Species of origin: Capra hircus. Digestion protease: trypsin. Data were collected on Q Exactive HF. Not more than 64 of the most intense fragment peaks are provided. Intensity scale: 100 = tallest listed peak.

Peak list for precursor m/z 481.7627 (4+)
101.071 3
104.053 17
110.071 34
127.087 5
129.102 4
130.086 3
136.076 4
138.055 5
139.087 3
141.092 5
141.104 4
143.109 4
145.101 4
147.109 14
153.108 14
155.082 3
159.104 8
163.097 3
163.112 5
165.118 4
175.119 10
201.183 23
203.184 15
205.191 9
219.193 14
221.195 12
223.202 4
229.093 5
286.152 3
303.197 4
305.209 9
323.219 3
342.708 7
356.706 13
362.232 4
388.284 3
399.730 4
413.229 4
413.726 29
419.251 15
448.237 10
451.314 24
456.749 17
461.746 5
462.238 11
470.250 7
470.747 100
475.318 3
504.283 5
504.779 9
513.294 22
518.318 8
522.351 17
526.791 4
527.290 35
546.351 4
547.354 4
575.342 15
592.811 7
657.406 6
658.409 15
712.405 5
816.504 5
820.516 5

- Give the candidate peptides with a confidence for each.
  {"(itraq8)-NVGHNNLMAM(ox)AK(itraq8)": "85%", "(itraq8)-NVGHNNLM(ox)AMAK(itraq8)": "15%"}
Too few site-determining ions to place the modification firmly.

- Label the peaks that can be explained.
  470.747,b6²⁺
527.290,b7²⁺
110.071,imm. H
413.726,b5²⁺
451.314,y1
104.053,imm. M
522.351,y2
419.251,b1
575.342,b3
356.706,b4²⁺
462.238,b6-NH3²⁺
305.209,whole tag
518.318,b2
592.811,b8²⁺
461.746,b6-H2O²⁺
229.093,int. NN
712.405,b4
547.354,a3

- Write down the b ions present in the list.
  b1, b2, b3, b4, b5, b6, b7 and b8.

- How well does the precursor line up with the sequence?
  The deviation from the calculated m/z of 481.7643 is -3.3 ppm.